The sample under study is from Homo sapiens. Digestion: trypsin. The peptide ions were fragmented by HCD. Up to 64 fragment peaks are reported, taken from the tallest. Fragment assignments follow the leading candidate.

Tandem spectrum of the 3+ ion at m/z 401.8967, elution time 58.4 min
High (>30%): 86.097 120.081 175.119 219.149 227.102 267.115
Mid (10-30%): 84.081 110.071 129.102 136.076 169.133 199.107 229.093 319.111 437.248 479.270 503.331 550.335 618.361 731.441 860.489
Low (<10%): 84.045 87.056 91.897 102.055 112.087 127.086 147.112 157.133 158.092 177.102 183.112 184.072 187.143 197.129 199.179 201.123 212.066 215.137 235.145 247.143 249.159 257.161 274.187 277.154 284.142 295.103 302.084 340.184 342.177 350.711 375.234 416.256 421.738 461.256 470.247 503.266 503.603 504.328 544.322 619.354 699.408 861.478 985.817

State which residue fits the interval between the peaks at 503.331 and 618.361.
The residue mass of aspartate (D) is 115.027, which matches the gap of 115.030.

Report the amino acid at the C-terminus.
R (arginine).

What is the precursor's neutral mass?
That works out to 1202.668 Da: (m/z − 1.00728) × 3.

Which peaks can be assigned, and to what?
84.045: imm E-H2O, 84.081: imm K-NH3, 86.097: imm L/I, 102.055: imm E, 112.087: imm R-NH3, 120.081: imm F, 158.092: y1-NH3, 175.119: y1, 183.112: internal TV-H2O, 199.107: internal PE-CO, 201.123: internal TV, 219.149: a2, 227.102: internal PE, 247.143: b2, 257.161: y2-NH3, 274.187: y2, 340.184: internal PEI, 375.234: y3, 421.738: y7-H2O²⁺, 479.270: y8²⁺, 503.331: y4, 618.361: y5, 731.441: y6, 860.489: y7

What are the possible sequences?
VFPEIDKTVR (prob. 99%)

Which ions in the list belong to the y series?
y1, y2, y3, y4, y5, y6, y7 and y8.

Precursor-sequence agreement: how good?
theoretical_mz=401.8959; error=+1.9 ppm.

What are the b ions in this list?
b2.